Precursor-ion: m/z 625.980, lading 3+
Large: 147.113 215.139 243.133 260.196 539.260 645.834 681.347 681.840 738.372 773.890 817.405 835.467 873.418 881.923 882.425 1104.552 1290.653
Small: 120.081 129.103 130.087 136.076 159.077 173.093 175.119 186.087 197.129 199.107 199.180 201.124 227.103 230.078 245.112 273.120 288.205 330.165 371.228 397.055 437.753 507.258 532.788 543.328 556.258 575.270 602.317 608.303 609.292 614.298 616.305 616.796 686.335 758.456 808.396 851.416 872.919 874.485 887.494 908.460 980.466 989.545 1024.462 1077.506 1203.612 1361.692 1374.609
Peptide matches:
#1 LQ[+0.9840]SANASVDDSRLEELK: 0.99
Chemical formula: C77H130N22O32
Theoretical neutral mass: 1874.9222 Da
From protein: Ubiquitin-like modifier-activating enzyme 1 (UBA1, P22314)
Protein positions: 814-830
Species: Homo sapiens
Assignments: 817.41 -> y15++, 215.14 -> a2, 243.13 -> b2, 738.37 -> y13++, 882.43 -> y16++ isotope, 645.83 -> y11++, 681.35 -> y12++, 260.20 -> y2, 1290.65 -> y11, 1104.55 -> y9, 773.89 -> y14++, 873.42 -> y16-NH3++, 147.11 -> y1, 881.92 -> y16++, 1203.61 -> y10, 129.10 -> y1-H2O, 872.92 -> y16-H2O++, 808.40 -> y15-H2O++, 273.12 -> internal-SAN, 1361.69 -> y12, 130.09 -> y1-NH3, 602.32 -> y10++, 330.17 -> b3, 437.75 -> y7++, 159.08 -> internal-SA, 186.09 -> internal-AN, 371.23 -> y3-H2O

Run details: The origin of the sample is Homo sapiens. The sample: run type: fraction series; strain: HEK293; material: cells; fraction: 07. Fragmentation was done with HCD.